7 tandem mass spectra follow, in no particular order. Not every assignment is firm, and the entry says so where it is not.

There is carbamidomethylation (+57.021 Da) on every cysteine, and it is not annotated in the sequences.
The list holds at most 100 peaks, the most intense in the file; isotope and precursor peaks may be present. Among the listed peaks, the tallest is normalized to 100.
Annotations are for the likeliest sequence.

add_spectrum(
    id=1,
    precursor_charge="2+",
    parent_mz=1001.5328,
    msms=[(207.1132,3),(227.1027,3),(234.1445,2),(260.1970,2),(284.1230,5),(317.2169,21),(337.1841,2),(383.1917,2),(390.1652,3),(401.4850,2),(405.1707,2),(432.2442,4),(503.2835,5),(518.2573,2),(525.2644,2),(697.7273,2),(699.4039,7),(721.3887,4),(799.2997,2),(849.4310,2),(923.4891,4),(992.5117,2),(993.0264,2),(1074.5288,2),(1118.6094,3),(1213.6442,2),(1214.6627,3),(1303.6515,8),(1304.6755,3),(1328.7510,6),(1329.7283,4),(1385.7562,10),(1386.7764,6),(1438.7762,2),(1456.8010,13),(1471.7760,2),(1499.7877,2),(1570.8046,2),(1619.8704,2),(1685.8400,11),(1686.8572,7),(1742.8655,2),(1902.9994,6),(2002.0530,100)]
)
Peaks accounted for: none
Suggested sequence: not identified
Precursor neutral mass: 2001.051 Da

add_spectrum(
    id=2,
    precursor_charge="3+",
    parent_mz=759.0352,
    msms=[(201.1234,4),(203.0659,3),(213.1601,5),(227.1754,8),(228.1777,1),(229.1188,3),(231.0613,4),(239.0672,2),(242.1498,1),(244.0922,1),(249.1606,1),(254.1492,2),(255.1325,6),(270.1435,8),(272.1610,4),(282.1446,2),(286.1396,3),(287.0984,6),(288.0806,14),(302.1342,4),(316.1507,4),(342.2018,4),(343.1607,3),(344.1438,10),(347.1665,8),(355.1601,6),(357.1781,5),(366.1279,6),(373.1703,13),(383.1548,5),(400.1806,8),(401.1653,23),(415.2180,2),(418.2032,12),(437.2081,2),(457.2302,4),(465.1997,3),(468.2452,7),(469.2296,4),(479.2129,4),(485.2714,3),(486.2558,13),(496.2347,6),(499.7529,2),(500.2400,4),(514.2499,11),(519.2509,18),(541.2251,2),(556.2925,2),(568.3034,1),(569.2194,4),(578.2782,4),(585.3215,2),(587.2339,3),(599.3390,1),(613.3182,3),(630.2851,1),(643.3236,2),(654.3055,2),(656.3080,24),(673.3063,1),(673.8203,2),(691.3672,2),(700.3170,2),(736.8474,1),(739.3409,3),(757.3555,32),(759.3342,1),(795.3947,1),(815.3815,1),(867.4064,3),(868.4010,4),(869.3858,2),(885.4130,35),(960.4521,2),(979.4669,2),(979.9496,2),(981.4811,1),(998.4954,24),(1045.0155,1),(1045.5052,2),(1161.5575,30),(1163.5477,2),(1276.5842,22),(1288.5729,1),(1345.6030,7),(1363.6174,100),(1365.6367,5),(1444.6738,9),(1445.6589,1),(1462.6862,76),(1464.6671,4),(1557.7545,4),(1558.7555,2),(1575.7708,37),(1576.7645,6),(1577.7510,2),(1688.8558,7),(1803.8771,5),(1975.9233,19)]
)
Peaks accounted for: 347.1665 is y_3, 418.2032 is y_4, 519.2509 is y_5, 656.3080 is y_6, 757.3555 is y_7, 885.4130 is y_8, 998.4954 is y_9, 499.7529 is y_9 2+, 1161.5575 is y_10, 1276.5842 is y_11, 1363.6174 is y_12, 1462.6862 is y_13, 1575.7708 is y_14, 1688.8558 is y_15, 1803.8771 is y_16, 1975.9233 is y_18, 1045.0155 is y_19 2+, 357.1781 is b_4, 587.2339 is b_6, 700.3170 is b_7, 739.3409 is y_7-H2O, 867.4064 is y_8-H2O, 630.2851 is y_11-NH3 2+, 1345.6030 is y_12-H2O, 673.3063 is y_12-H2O 2+, 1444.6738 is y_13-H2O, 1445.6589 is y_13-NH3, 1557.7545 is y_14-H2O, 979.4669 is y_18-H2O 2+, 979.9496 is y_18-NH3 2+, 282.1446 is b_3-H2O, 569.2194 is b_6-H2O, 981.4811 is b_10-H2O, 272.1610 is a_3, 201.1234 is internal DI-CO, 203.0659 is internal SD, 213.1601 is internal IV, 227.1754 is internal II, 229.1188 is internal DI, 231.0613 is internal N[Deamidated]D, 242.1498 is internal LQ, 244.0922 is internal AGD, 286.1396 is internal LGN[Deamidated], 288.0806 is internal GN[Deamidated]D, 302.1342 is internal VSD, 342.2018 is internal DII, 344.1438 is internal N[Deamidated]DI, 366.1279 is internal SDY, 401.1653 is internal LGN[Deamidated]D, 415.2180 is internal IVSD, 457.2302 is internal N[Deamidated]DII, 465.1997 is internal VSDY, 479.2129 is internal SDYL, 228.1777 is internal II 13C, 1558.7555 is y_14-H2O 13C, 1576.7645 is y_14 13C
Suggested sequence: DALGN[Deamidated]DIIVSDYLQTHTAGDR
Chance of being right: 98%
Mods: deamidation on N5
Error: +3.2 ppm
Precursor neutral mass: 2274.084 Da

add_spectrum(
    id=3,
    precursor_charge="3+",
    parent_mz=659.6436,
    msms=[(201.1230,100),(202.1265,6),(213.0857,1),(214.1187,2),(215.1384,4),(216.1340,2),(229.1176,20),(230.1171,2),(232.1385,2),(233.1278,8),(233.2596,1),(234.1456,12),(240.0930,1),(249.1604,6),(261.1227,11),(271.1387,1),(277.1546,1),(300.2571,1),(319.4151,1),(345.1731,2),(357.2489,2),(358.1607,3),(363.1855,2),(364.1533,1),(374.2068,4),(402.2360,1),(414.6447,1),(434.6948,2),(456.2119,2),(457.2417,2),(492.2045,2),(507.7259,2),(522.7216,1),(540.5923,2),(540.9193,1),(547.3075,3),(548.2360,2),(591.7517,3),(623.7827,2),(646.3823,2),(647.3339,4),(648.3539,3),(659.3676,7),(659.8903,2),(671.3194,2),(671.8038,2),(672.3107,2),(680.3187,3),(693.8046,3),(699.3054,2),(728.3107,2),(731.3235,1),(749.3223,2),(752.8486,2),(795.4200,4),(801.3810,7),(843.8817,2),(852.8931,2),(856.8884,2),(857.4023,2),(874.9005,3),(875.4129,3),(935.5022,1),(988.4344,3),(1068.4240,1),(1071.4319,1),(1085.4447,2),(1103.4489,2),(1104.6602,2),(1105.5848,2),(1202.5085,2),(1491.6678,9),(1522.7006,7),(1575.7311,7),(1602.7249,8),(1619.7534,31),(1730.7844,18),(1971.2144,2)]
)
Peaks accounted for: 234.1456 is y_2, 363.1855 is y_3, 547.3075 is y_5, 648.3539 is y_6, 795.4200 is y_7, 623.7827 is y_11 2+, 680.3187 is y_12 2+, 1522.7006 is y_13, 1619.7534 is y_14, 540.5923 is y_14 3+, 874.9005 is y_15 2+, 229.1176 is b_2, 358.1607 is b_3, 216.1340 is y_2-H2O, 345.1731 is y_3-H2O, 671.3194 is y_12-H2O 2+, 671.8038 is y_12-NH3 2+, 752.8486 is y_13-H2O 2+, 1602.7249 is y_14-NH3, 801.3810 is y_14-H2O 2+, 1730.7844 is y_15-H2O, 201.1230 is a_2, 233.1278 is internal PY-CO, 249.1604 is internal YI-CO, 261.1227 is internal PY, 277.1546 is internal YI, 374.2068 is internal PYI, 202.1265 is a_2 13C, 672.3107 is y_12-NH3 2+ 13C
Suggested sequence: DIEPYIVDAQFTALESK with a calcium ion in place of two protons (+37.947 Da); the site is not settled
Chance of being right: 90%
Precursor neutral mass: 1975.909 Da

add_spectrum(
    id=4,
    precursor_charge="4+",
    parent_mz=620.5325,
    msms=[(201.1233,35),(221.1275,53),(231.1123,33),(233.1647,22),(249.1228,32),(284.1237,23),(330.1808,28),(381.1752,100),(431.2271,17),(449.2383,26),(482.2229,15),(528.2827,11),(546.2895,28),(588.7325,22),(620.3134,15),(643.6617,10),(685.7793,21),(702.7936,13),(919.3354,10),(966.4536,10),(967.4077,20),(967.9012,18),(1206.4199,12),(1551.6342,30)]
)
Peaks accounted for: 966.4536 is y_8, 588.7325 is y_10 2+, 702.7936 is y_12 2+, 1551.6342 is y_13, 967.4077 is y_17 2+, 249.1228 is b_2, 449.2383 is b_4, 546.2895 is b_5, 231.1123 is b_2-H2O, 330.1808 is b_3-H2O, 431.2271 is b_4-H2O, 528.2827 is b_5-H2O, 221.1275 is a_2, 201.1233 is internal TV, 284.1237 is internal PAD, 381.1752 is internal PPAD, 967.9012 is y_17 2+ 13C
Suggested sequence: FTVTPPADVFIDGDQRLNTGDY, carrying a calcium ion in place of two protons (+37.947 Da) at an undetermined site
Chance of being right: 40%
Precursor neutral mass: 2478.101 Da

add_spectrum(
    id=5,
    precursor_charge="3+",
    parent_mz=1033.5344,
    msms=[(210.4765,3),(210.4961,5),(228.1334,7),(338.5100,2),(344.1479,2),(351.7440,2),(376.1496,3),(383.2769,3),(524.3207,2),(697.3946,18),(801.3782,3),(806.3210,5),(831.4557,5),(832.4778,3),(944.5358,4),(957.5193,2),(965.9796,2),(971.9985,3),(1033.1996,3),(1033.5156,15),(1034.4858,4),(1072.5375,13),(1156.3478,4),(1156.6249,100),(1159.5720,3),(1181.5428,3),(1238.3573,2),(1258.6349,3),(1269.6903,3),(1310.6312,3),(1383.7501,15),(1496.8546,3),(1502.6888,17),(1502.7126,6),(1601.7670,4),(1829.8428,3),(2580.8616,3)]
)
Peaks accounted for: 831.4557 is y_7, 944.5358 is y_8, 1156.6249 is y_10, 1269.6903 is y_11, 1383.7501 is y_12, 1496.8546 is y_13, 383.2769 is b_3, 697.3946 is b_6, 957.5193 is b_8, 1072.5375 is b_9, 1159.5720 is b_10, 1258.6349 is b_11, 1502.7126 is b_13, 1601.7670 is b_14, 801.3782 is b_14 2+, 1033.1996 is prec 3+, 228.1334 is internal LN, 376.1496 is internal PYD
Suggested sequence: RIIENAPYDSVEDVLNIPDLSEKQLAR with an M+1 precursor
Chance of being right: 75%
Alternative assignments: RIIENAPYDSVEDVLN[Deamidated]IPDLSEKQLAR (confidence 15%)
Precursor neutral mass: 3097.581 Da (M+1 peak)

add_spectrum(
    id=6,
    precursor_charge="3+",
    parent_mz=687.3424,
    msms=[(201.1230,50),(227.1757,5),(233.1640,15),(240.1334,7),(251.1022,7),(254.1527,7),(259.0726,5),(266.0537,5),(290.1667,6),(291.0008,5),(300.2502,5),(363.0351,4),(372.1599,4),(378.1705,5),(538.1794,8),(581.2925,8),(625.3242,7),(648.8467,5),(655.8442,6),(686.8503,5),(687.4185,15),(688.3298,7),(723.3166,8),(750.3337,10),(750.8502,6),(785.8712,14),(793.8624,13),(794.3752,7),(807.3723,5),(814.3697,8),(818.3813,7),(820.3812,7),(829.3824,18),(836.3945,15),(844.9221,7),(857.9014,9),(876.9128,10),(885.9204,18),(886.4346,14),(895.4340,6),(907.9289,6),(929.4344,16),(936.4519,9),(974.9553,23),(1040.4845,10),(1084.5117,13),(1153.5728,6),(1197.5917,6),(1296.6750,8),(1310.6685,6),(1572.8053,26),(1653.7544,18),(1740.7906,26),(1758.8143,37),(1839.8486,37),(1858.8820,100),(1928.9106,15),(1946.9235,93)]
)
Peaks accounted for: 290.1667 is y_3, 1084.5117 is y_10, 1197.5917 is y_11, 1310.6685 is y_12, 655.8442 is y_12 2+, 1572.8053 is y_14, 1946.9235 is y_18, 201.1230 is b_2, 750.3337 is b_7, 793.8624 is b_14 2+, 885.9204 is b_16 2+, 936.4519 is b_17 2+, 1928.9106 is y_18-H2O, 240.1334 is b_3-H2O, 876.9128 is b_16-H2O 2+
Suggested sequence: LSGDDYVLLSEKDILATVA + a calcium ion in place of two protons (+37.947 Da) (site open)
Chance of being right: 90%
Precursor neutral mass: 2059.005 Da

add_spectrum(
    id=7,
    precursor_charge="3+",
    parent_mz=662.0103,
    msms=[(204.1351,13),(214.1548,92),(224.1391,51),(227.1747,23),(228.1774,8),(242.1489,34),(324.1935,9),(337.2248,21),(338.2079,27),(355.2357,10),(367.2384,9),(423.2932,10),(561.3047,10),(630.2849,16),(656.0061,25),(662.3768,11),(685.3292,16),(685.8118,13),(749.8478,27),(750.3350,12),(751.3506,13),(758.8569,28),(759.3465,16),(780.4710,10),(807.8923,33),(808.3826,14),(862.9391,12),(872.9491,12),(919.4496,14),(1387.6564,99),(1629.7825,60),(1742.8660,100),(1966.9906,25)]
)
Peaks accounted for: 204.1351 is y_2, 561.3047 is y_6, 758.8569 is y_14 2+, 1629.7825 is y_15, 1742.8660 is y_16, 242.1489 is b_2, 355.2357 is b_3, 749.8478 is y_14-H2O 2+, 750.3350 is y_14-NH3 2+, 862.9391 is y_16-H2O 2+, 224.1391 is b_2-H2O, 337.2248 is b_3-H2O, 338.2079 is b_3-NH3, 214.1548 is a_2, 656.0061 is prec-H2O 3+, 227.1747 is internal IL, 228.1774 is internal IL 13C
Suggested sequence: QILIEPVFAQFVQAASGK, carrying a calcium ion in place of two protons (+37.947 Da) at an undetermined site
Chance of being right: 40%
Precursor neutral mass: 1983.009 Da

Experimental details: Species listed for the study: Synechococcus sp. and Picosynechococcus sp. PCC 7002. Protease: trypsin. Instrument | Q Exactive HF-X. The software merged each recognised isotope cluster into one peak at charge 1.